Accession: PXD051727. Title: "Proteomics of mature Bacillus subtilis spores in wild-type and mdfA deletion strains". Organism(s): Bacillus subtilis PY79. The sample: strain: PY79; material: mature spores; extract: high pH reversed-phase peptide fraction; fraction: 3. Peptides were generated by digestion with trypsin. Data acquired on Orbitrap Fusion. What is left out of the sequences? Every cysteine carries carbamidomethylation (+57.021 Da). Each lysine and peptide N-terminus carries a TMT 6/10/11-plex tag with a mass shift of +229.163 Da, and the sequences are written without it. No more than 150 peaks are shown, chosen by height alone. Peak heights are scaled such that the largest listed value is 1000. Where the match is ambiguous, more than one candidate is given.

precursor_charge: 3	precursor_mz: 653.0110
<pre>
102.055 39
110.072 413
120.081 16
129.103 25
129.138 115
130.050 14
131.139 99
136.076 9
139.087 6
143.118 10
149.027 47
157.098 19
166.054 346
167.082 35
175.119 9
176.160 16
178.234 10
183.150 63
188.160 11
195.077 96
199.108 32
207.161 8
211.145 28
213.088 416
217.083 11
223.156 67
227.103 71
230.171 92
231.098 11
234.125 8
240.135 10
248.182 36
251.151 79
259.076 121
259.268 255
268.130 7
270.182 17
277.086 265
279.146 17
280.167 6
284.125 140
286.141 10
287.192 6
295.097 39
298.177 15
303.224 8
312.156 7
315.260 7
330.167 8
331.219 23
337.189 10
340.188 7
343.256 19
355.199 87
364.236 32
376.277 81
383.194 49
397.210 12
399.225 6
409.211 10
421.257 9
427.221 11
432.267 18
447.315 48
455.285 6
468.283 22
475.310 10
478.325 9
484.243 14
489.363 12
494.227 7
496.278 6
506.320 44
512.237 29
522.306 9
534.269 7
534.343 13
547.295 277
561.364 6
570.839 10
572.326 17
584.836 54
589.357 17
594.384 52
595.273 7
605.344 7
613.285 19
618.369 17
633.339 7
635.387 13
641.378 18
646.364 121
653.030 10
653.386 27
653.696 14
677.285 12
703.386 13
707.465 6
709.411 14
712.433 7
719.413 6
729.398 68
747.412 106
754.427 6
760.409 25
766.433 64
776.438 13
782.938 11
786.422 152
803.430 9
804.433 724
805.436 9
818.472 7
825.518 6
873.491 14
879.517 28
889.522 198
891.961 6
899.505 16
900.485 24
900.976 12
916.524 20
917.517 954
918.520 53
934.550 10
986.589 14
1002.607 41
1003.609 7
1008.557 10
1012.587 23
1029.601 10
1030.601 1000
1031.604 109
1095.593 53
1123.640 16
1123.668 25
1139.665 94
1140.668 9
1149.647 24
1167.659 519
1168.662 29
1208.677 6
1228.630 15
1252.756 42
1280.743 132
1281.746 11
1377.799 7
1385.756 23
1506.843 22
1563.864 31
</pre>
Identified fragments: y1 +M[Oxidation] = 166.054, y2 +E = 295.097, y6 = 677.285, b1 +T = 331.219, b2 +T = 432.267, b3 +D = 547.295, b4 +V = 646.364, b5 +T = 747.412, b6 +G = 804.433, b7 +I = 917.517, b8 +I = 1030.601, b9 +H = 1167.659, b10 +L = 1280.743, b11 +P = 1377.799, b12 +E = 1506.843, b13 +G = 1563.864, y2-CH4SO = 231.098, y2-H2O = 277.086, y3-CH4SO = 330.167, y6-CH4SO = 613.285, b5-H2O = 729.398, b6-H2O = 786.422, b7-H2O = 899.505, b8-H2O = 1012.587, b9-H2O = 1149.647, a1 = 303.224, a4 = 618.369, a5 = 719.413, a6 = 776.438, a7 = 889.522, a8 = 1002.607, a9 = 1139.665, a10 = 1252.756, internal GV-CO = 129.103, internal GV = 157.098, internal LP-CO = 183.150, internal PE-CO = 199.108, internal LP = 211.145, internal TD = 217.083, internal IH-CO = 223.156, internal PE = 227.103, internal IH = 251.151, internal EGV-H2O = 268.130, internal PEG = 284.125, internal EGV = 286.141, internal LPE = 340.188, internal IIH = 364.236, internal PEGV = 383.194, internal LPEG = 397.210, internal GIIH = 421.257, internal PEGVE = 512.237, E immonium = 102.055, H immonium = 110.072, cleaved tag = 230.171, reporter ion = 129.138, reporter ion = 131.139, b6 iso1 = 805.436, b7 iso1 = 918.520, a8 iso1 = 1003.609, b8 iso1 = 1031.604, a9 iso1 = 1140.668, b9 iso1 = 1168.662, b10 iso1 = 1281.746
Peptide candidates:
1. TTDVTGIIHLPEGVEM[Oxidation] [0.99]
PTMs: oxidation on M16
Molecular formula: C82[13C]4H142N19[15N]O29S
Calculated monoisotopic mass: 1956.0077 Da
Error: +1.8 ppm
Explained intensity: 75%
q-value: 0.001
Taxon: Bacillus subtilis
Measured neutral mass: 1956.011 Da
Peptide ends: one end was not made by the enzyme